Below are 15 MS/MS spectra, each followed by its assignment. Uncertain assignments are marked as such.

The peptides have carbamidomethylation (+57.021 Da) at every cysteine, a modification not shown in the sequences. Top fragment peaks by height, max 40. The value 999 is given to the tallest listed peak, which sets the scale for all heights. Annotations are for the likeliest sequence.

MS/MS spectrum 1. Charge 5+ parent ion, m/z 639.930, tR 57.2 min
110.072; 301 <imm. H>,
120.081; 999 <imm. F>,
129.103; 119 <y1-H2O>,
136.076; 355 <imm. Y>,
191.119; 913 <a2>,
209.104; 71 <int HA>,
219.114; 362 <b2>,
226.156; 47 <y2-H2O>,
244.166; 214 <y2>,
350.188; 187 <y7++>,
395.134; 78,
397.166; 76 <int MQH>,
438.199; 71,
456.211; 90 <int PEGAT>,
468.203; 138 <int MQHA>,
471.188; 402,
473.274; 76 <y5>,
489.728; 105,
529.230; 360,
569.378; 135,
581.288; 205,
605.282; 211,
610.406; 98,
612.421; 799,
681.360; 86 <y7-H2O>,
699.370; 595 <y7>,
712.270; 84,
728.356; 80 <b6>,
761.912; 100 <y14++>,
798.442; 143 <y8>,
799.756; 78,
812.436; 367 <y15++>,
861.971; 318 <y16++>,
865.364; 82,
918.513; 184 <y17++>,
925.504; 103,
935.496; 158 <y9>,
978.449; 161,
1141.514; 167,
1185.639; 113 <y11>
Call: AFLMQHAPAN[+0.9840]DYLVTSHIHLHVPEGATPK
Probability: 65%
Could also be: AFLMQHAPANDYLVTSHIHLHVPEGATPK selected as M+1 (15%); none of these (20%)

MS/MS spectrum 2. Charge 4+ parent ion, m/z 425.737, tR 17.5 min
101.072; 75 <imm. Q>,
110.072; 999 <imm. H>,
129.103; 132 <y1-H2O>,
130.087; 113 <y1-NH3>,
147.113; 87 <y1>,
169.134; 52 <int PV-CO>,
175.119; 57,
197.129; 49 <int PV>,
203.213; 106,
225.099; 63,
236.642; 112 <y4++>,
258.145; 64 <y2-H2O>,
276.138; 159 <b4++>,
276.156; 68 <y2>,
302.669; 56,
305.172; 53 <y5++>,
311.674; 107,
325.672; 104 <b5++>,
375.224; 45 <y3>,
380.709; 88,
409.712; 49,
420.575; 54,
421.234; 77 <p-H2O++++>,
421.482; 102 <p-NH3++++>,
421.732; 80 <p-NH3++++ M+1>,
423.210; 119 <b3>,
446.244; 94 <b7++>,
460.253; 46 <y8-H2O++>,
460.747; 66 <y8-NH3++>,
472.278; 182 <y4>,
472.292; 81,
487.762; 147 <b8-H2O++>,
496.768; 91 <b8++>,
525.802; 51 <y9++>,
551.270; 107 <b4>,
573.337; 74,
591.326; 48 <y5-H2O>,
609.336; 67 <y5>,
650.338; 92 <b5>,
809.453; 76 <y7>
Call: ERHQVIQTVHPVEK
Probability: 99%
PTMs: none; Order taken from the database: E1-H3, I6-Q7

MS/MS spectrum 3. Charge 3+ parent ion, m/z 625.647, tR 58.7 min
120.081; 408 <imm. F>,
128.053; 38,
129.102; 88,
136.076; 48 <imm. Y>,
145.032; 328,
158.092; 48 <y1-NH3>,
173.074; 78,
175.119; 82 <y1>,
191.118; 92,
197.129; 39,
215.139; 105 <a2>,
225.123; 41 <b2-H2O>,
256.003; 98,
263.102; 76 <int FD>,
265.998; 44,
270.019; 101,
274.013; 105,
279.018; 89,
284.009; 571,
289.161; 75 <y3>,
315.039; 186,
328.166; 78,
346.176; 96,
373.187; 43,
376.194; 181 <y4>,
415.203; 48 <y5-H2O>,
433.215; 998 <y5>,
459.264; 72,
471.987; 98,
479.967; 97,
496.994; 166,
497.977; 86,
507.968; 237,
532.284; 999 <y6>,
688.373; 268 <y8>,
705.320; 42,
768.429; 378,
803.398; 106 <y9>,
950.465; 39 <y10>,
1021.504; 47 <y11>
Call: ELTFSYIAFDGVVGSGGR
Probability: 99%
PTMs: none; Order taken from the database: E1-I7, G11-V12

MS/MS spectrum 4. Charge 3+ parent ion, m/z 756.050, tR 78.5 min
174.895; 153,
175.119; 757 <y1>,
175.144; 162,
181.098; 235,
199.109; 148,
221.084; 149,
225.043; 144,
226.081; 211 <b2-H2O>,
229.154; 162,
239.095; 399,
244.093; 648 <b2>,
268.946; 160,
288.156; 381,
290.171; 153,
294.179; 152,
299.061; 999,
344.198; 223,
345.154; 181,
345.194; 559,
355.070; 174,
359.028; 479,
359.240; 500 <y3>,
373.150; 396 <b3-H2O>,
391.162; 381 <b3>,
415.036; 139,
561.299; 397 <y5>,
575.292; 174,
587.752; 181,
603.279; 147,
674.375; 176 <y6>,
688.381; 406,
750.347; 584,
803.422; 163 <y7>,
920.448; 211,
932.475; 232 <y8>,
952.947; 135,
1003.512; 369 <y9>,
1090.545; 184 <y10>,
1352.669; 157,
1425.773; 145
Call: ENFIPTIVNFSAEEISDAIR selected as M+1
Probability: 80%
Could also be: ENFIPTIVN[+0.9840]FSAEEISDAIR (10%)

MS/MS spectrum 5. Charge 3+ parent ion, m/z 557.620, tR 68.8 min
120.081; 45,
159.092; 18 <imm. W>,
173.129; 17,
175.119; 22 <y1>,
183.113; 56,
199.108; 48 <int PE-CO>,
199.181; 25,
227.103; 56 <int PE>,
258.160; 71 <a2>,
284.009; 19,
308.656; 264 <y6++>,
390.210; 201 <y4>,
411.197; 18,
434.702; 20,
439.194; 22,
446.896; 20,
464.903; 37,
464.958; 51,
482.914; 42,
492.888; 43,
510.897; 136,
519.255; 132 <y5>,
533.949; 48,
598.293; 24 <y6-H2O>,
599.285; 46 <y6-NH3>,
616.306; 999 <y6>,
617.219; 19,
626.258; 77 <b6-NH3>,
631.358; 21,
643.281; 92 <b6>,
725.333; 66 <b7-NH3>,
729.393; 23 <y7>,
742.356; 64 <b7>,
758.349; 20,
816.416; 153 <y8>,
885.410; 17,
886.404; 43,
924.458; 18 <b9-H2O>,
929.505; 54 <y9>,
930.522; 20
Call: WVEGNGVLSLPEGTGR
Probability: 99%
PTMs: none; Order taken from the database: W1-G6, G13-G15

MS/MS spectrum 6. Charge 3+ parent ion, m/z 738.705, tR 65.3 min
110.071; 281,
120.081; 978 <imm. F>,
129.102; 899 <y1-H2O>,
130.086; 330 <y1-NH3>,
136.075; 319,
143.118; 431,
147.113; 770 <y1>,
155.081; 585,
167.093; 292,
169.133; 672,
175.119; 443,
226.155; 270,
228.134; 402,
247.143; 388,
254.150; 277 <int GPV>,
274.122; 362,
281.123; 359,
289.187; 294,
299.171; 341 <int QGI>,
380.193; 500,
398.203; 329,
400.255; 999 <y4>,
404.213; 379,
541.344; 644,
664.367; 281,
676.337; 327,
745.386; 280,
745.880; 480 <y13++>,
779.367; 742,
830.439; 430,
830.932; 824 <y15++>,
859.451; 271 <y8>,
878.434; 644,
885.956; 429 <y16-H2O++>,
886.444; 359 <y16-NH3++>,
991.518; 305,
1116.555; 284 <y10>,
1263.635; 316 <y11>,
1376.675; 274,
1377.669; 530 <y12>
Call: GDGPVQGIINFEQKESN[+0.9840]GPVK
Probability: 90%
PTMs: deamidation on N17; Order taken from the database: G1-Q6, G7-I8, E12-Q13, K14-N17, G18-V20

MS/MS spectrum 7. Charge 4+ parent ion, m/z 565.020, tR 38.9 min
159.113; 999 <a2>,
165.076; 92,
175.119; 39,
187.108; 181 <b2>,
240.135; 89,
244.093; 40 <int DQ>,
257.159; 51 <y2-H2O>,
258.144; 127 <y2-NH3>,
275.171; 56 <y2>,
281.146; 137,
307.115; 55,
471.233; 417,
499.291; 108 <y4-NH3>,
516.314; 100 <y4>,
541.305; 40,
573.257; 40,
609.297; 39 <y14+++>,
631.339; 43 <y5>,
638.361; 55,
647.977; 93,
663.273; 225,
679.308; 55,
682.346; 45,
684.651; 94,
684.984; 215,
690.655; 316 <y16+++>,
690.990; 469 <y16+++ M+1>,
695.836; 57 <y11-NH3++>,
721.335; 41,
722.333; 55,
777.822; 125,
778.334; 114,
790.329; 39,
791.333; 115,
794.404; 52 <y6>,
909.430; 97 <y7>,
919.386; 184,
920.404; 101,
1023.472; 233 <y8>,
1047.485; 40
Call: SVEDRFDQQKNDYDQLQK selected as M+1
Probability: 90%
PTMs: none; Order taken from the database: S1-V2, E3-D4, R5-K10, Q15-L16, Q17-K18

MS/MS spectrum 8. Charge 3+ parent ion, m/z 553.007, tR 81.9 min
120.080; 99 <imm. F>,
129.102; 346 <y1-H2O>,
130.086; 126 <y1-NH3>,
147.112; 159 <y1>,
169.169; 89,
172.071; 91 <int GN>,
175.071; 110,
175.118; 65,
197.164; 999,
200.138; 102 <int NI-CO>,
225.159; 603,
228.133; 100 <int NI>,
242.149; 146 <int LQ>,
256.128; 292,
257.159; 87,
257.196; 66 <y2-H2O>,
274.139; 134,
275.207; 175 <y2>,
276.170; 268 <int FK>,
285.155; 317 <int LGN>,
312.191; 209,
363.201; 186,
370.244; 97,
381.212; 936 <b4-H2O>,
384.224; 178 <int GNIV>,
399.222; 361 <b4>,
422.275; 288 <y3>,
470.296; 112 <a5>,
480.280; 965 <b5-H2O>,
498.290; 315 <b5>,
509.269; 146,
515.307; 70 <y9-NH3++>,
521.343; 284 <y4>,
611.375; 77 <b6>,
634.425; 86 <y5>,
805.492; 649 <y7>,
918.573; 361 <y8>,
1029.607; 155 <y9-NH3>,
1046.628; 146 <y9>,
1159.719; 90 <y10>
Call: [+42.0106]-VISGVLQLGNIVFKK
Probability: 95%
PTMs: acetylation on the N-terminus; Order taken from the database: V1-G4, G9-N10

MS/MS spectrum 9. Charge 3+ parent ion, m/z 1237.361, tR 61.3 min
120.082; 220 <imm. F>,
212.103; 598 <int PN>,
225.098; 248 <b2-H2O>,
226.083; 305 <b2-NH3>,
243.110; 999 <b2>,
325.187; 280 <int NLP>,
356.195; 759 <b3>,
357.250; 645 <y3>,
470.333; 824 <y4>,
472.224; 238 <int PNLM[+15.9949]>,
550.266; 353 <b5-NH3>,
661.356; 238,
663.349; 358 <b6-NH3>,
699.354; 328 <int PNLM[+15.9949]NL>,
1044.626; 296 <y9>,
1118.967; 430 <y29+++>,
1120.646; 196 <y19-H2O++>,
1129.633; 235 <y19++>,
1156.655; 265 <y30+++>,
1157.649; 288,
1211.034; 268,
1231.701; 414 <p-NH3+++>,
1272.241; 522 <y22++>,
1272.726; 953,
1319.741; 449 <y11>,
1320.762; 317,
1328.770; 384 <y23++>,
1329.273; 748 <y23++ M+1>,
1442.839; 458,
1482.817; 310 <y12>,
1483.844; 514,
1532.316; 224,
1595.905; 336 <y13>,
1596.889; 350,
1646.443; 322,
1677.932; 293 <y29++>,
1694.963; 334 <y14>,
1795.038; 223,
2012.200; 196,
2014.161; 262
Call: QNLPNLM[+15.9949]NLIATIFVFAVVIYFQGFRVDLPIK
Probability: 90%
PTMs: oxidation on M7; Order taken from the database: Q1-N2, P4-L9, A11-I13, F14-V18, F22-Q23, G24-D28, P30-K32

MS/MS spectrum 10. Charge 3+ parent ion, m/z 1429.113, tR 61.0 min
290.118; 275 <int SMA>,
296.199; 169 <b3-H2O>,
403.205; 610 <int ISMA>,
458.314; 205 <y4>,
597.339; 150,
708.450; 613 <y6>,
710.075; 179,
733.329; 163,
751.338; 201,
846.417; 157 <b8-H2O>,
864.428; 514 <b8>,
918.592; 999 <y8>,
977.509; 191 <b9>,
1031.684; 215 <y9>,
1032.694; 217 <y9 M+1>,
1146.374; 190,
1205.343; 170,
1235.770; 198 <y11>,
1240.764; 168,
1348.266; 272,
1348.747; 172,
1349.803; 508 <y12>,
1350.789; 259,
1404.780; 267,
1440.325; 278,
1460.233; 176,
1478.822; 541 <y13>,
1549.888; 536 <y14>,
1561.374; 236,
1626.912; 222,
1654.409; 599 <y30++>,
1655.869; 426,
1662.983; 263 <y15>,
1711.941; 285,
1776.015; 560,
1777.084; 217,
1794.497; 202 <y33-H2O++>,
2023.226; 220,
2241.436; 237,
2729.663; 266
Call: LISMAYGQIGMIQALGGFFTYFVILAENGFLPIHLLGLR selected as M+1
Probability: 90%
PTMs: none; Order taken from the database: L1-Q8, G10-I24, G29-F30, P32-I33, H34-L35, L36-R39

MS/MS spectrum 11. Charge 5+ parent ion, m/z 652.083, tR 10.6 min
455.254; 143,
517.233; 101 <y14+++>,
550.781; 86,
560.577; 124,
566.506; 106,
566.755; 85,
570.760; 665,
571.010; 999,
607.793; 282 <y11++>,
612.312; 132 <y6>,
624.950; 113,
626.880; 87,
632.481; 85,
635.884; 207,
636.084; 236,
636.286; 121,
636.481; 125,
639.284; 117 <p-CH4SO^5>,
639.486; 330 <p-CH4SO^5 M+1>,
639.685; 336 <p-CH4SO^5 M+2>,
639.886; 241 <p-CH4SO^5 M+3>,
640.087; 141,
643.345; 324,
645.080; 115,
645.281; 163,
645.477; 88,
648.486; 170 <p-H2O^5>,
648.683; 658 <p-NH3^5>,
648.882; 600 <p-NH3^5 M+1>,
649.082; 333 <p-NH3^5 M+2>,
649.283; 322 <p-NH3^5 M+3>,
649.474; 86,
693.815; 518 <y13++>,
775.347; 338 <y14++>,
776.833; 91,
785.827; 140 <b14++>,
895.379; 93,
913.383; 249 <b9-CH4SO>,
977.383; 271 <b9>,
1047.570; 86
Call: EGSRPMM[+15.9949]GDHRDGQHYGDDRHGHGGPPER
Probability: 30%
Could also be: EGSRPM[+15.9949]MGDHRDGQHYGDDRHGHGGPPER (30%); none of these (40%)

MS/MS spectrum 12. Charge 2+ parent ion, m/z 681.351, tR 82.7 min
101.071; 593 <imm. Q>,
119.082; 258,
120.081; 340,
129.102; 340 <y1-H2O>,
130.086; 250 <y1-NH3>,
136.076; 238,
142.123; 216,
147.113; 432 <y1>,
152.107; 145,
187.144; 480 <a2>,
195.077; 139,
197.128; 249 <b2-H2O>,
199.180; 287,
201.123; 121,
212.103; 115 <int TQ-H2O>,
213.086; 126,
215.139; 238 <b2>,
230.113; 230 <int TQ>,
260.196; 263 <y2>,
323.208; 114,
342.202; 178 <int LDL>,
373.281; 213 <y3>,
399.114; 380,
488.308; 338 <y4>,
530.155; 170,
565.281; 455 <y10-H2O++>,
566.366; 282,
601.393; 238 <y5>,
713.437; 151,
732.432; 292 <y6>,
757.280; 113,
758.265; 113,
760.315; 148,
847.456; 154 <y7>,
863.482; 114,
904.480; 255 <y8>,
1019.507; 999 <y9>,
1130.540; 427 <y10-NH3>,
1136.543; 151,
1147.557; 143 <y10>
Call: LTQN[+0.9840]GDMLDLLK
Probability: 99%
PTMs: deamidation on N4; Order taken from the database: L1-T2

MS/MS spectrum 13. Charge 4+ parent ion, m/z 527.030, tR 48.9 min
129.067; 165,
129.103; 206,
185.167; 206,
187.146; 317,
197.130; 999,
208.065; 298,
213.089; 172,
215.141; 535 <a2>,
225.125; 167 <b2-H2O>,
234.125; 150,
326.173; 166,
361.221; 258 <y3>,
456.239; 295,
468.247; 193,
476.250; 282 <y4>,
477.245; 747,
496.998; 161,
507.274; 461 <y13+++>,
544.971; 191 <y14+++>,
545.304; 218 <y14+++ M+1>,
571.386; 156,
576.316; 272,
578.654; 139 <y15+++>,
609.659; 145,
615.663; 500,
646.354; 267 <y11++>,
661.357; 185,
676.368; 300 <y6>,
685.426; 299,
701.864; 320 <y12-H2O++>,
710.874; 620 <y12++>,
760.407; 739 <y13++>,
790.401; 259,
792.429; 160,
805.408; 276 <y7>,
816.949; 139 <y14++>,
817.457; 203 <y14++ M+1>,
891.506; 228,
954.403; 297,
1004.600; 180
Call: EIETLVEEKTKESLDVSR
Probability: 90%
PTMs: none; Order taken from the database: E1-E3, E8-K11, S13-L14, V16-R18

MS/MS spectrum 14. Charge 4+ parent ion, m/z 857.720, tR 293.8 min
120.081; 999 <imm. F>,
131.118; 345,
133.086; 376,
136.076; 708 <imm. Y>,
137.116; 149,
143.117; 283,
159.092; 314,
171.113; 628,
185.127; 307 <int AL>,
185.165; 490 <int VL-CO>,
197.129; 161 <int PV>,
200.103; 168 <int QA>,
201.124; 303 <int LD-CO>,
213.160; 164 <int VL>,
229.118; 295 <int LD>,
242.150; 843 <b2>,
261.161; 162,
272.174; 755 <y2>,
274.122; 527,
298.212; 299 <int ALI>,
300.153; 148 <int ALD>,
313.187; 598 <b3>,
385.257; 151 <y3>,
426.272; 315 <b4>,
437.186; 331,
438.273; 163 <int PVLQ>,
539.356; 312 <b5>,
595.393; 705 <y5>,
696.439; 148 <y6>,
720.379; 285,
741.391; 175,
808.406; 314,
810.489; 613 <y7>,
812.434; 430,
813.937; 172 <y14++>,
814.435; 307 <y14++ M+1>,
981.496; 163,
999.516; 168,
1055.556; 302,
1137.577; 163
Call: LQALIYPVLQALDFNTPSYQQNVNTPILPR selected as M+1
Probability: 85%
Could also be: none of these (15%)
PTMs: none; Order taken from the database: L1-Q2, Y6-T16, P17-V23, P26-I27, P29-R30

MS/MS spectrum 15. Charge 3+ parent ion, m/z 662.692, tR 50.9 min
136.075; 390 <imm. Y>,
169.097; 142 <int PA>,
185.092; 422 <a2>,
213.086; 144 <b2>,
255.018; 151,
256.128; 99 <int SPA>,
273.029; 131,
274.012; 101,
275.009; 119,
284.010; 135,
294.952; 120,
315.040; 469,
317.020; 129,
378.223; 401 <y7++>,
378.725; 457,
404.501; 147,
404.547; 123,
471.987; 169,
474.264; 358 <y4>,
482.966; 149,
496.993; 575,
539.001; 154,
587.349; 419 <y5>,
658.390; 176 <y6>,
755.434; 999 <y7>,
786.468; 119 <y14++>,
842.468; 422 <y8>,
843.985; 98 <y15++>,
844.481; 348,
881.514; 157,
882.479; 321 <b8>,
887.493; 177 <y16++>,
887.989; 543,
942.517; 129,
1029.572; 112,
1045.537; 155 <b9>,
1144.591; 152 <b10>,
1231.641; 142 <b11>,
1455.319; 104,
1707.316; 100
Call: DPSDLVRVYVSPAITTPR
Probability: 99%
PTMs: none; Order taken from the database: D1-P2, L5-V8, T15-R18

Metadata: The sample analysed here came from Homo sapiens. The digesting enzyme was trypsin. Frag. method: HCD.